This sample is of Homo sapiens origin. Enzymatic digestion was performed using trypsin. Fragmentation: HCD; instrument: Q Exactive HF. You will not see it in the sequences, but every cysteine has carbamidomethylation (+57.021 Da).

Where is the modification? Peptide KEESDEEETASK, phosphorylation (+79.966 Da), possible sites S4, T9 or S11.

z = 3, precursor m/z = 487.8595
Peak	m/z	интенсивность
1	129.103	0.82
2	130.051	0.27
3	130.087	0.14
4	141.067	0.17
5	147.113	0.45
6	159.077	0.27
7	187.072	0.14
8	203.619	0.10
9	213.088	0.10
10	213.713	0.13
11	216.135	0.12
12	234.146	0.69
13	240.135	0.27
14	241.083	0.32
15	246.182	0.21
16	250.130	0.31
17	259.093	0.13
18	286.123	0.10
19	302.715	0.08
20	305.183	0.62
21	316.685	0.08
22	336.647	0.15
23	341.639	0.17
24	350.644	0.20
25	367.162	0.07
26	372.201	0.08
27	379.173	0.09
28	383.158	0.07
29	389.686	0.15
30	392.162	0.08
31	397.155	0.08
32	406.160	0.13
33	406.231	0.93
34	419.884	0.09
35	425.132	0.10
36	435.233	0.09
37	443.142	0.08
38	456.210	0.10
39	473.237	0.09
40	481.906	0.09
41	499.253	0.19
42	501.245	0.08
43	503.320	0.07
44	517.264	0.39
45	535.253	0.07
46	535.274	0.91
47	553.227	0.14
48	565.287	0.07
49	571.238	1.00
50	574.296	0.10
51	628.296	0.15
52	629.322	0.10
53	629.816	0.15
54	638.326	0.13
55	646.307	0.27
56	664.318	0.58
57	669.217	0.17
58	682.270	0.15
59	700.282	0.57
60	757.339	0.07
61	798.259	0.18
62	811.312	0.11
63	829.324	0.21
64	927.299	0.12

The fragment evidence, y(4)+ at 406.231, y(5)+ at 535.274 and y(6)+ at 664.318, agrees with S4 but not with T9. The signal assigned to y(2)+ at 234.146, y(4)+ at 406.231 and y(5)+ at 535.274 is compatible with S4 and not with S11. S4 is the modified position, so the peptide reads KEES[Phospho]DEEETASK.

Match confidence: firm
Interpreted peaks:
m/z 147.113: y(1)+ +K
m/z 234.146: y(2)+ +S
m/z 305.183: y(3)+ +A
m/z 406.231: y(4)+ +T
m/z 203.619: y(4)++
m/z 535.274: y(5)+ +E
m/z 664.318: y(6)+ +E
m/z 669.217: b(5)+
m/z 798.259: b(6)+ +E
m/z 927.299: b(7)+ +E
m/z 129.103: y(1)-H2O+
m/z 130.087: y(1)-NH3+
m/z 216.135: y(2)-H2O+
m/z 517.264: y(5)-H2O+
m/z 646.307: y(6)-H2O+
m/z 240.135: b(2)-H2O+
m/z 456.210: b(4)-H3PO4+
m/z 571.238: b(5)-H3PO4+
m/z 286.123: b(5)-H3PO4++
m/z 700.282: b(6)-H3PO4+
m/z 350.644: b(6)-H3PO4++
m/z 829.324: b(7)-H3PO4+
m/z 141.067: internal AS-H2O
m/z 159.077: internal AS
m/z 241.083: internal EE-H2O
m/z 259.093: internal EE